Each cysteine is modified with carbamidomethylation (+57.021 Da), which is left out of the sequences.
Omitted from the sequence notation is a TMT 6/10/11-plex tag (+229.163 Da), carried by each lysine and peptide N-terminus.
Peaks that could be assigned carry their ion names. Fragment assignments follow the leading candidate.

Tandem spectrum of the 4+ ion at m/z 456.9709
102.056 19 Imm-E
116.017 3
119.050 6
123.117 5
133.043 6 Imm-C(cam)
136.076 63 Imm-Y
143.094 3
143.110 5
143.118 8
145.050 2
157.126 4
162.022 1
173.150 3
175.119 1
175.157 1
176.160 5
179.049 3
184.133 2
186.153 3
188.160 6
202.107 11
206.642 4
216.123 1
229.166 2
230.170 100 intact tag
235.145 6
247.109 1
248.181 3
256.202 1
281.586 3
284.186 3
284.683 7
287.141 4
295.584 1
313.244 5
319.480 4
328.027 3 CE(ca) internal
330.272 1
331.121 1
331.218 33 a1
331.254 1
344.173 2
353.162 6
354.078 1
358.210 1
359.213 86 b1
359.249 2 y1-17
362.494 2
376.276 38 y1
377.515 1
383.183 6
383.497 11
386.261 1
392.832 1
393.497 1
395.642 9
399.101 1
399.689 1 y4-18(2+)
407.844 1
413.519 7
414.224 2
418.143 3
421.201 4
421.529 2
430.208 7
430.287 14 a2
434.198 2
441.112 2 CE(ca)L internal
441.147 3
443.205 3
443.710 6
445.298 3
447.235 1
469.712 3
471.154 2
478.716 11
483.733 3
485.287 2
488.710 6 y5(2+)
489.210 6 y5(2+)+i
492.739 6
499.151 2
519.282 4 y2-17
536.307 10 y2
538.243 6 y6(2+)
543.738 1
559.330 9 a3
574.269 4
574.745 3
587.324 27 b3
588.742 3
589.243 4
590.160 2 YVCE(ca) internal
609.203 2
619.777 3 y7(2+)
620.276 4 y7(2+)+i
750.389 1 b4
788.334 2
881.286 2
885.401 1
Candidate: EVEYVCELCK + a calcium ion in place of two protons (+37.947 Da) (site open) - probable
Protein match: LIM and cysteine-rich domains protein 1 (Lmcd1, Q8VEE1)
Observed mass: 1823.854 Da

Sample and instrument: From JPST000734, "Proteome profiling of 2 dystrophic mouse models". The sample is from Mus musculus. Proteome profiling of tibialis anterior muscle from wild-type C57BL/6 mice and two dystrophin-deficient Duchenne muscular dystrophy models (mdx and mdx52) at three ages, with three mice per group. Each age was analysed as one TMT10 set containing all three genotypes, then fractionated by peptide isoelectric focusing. Experimental condition: strain: C57BL/6 background; material: tibialis anterior muscle; health: mixed: healthy and Duchenne muscular dystrophy models; time: 80 weeks of age; multiplexed genotypes: wild type, mdx, mdx52 (3 mice each); fraction: IEF fraction 33. Protease for the digest: trypsin. Peptides were fragmented with HCD and the spectra were recorded on Q Exactive.